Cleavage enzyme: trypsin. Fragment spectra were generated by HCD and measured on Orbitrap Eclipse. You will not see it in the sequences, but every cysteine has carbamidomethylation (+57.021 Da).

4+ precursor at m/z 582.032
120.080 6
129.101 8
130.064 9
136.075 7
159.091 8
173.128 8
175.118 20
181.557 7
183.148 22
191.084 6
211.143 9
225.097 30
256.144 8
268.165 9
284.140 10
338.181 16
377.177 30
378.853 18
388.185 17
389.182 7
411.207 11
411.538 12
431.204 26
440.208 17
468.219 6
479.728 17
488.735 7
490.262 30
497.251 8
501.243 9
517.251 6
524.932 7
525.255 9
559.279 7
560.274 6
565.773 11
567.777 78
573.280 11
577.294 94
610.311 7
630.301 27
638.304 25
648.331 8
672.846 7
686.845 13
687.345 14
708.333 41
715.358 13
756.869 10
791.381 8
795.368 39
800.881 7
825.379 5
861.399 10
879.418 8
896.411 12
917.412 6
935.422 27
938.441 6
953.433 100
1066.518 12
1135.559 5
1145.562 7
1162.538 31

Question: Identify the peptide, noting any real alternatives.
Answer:
- SHLYHPGSPWPIGTSMSLSDR - 0.99

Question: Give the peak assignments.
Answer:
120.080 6 ?
129.101 8 ?
130.064 9 ?
136.075 7 Y immonium
159.091 8 W immonium
173.128 8 ?
175.118 20 y1
181.557 7 ?
183.148 22 int PI-CO
191.084 6 ?
211.143 9 int PI
225.097 30 b2
256.144 8 int PW-CO
268.165 9 int PIG
284.140 10 int PW
338.181 16 b3
377.177 30 y3
378.853 18 ?
388.185 17 b10+++
389.182 7 y7-H2O++
411.207 11 ?
411.538 12 ?
431.204 26 b8-H2O++
440.208 17 b8++
468.219 6 y9-H2O++
479.728 17 b9-H2O++
488.735 7 b9++
490.262 30 y4
497.251 8 ?
501.243 9 b4
517.251 6 ?
524.932 7 ?
525.255 9 ?
559.279 7 y5-H2O
560.274 6 y20++++
565.773 11 ?
567.777 78 ?
573.280 11 y11-H2O++
577.294 94 y5
610.311 7 a5
630.301 27 b11++
638.304 25 b5
648.331 8 ?
672.846 7 ?
686.845 13 b12++
687.345 14 b12++ isotope
708.333 41 y6
715.358 13 b13++
756.869 10 b14-H2O++
791.381 8 ?
795.368 39 y7
800.881 7 ?
825.379 5 ?
861.399 10 b8-H2O
879.418 8 ?
896.411 12 y8
917.412 6 ?
935.422 27 y9-H2O
938.441 6 ?
953.433 100 y9
1066.518 12 y10
1135.559 5 ?
1145.562 7 y11-H2O
1162.538 31 b10